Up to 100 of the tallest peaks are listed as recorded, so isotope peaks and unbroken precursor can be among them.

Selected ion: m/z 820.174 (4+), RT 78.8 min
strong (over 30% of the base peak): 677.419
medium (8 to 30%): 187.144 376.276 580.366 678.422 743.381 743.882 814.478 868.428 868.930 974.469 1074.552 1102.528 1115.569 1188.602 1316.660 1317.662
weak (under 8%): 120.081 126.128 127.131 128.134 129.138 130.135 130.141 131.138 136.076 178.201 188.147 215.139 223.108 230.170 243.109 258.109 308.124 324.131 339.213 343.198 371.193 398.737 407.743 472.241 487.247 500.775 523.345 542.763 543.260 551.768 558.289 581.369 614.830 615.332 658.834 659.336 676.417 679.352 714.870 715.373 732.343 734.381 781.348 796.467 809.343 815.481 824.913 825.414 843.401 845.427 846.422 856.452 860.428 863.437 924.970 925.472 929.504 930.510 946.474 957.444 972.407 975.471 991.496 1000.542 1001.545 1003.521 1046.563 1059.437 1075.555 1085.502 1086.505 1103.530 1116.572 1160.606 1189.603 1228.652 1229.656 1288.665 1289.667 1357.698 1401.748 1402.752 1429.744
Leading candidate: TIQELDRFANQILSYGAELDADHPGFK[+229.1629] (0.99)
Molecular formula: C144[13C]4H226N37[15N]O46
Explained intensity: 82%
Backbone bonds with an ion: 23 of 26
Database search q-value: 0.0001
From protein: Phenylalanine-4-hydroxylase (Pah, P16331)
Residues the ladder does not order: T1-I2, L5-R7
Peak assignments: 677.419 = y4, 187.144 = a2, 678.422 = y4 isotope, 580.366 = y3, 1316.660 = b11, 743.381 = y12 2+, 1188.602 = b10, 868.428 = y14 2+, 743.882 = y12 2+ isotope, 814.478 = y5, 376.276 = y1, 1074.552 = b9, 868.930 = y14 2+ isotope, 1317.662 = b11 isotope, 1115.569 = y8, 1189.603 = b10 isotope, 1288.665 = a11, 824.913 = y13 2+, 1000.542 = y7, 215.139 = b2, 925.472 = y15 2+ isotope, 523.345 = y2, 129.138 = tag reporter, 924.970 = y15 2+, 929.504 = y6, 258.109 = internal QE, 136.076 = immonium Y, 825.414 = y13 2+ isotope, 1401.748 = a12, 614.830 = y9 2+, 658.834 = b11 2+, 130.141 = tag reporter, 230.170 = intact tag, 1075.555 = b9 isotope, 679.352 = y10 2+, 1289.667 = a11 isotope, 815.481 = y5 isotope, 308.124 = internal SYG, 1228.652 = y9, 856.452 = b7, 581.369 = y3 isotope, 128.134 = tag reporter, 243.109 = internal NQ, 1402.752 = a12 isotope, 131.138 = tag reporter, 339.213 = y4 2+, 1046.563 = a9, 127.131 = tag reporter, 659.336 = b11 2+ isotope, 343.198 = b3, 1116.572 = y8 isotope, 558.289 = y8 2+, 714.870 = y11 2+, 500.775 = y7 2+, 407.743 = y5 2+, 1003.521 = b8, 715.373 = y11 2+ isotope, 126.128 = tag reporter, 930.510 = y6 isotope, 615.332 = y9 2+ isotope, 130.135 = tag reporter, 1429.744 = b12, 188.147 = a2 isotope, 324.131 = internal ADH, 1357.698 = y10, 371.193 = internal IQE, 734.381 = y12-H2O 2+, 1001.545 = y7 isotope, 472.241 = b4, 1160.606 = a10, 1229.656 = y9 isotope, 120.081 = immonium F

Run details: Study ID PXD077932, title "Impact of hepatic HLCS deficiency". Organism: Mus musculus. Recorded for this sample: run type: fraction series; material: liver; genotype: Hlcs floxed; time: 24 h fasted; tmt mix: eGFP-injected control and iCre-injected Hlcs liver knockout; fraction: 5. The proteins had been digested by trypsin. MS instrument: Orbitrap Fusion Lumos | fragmentation: HCD.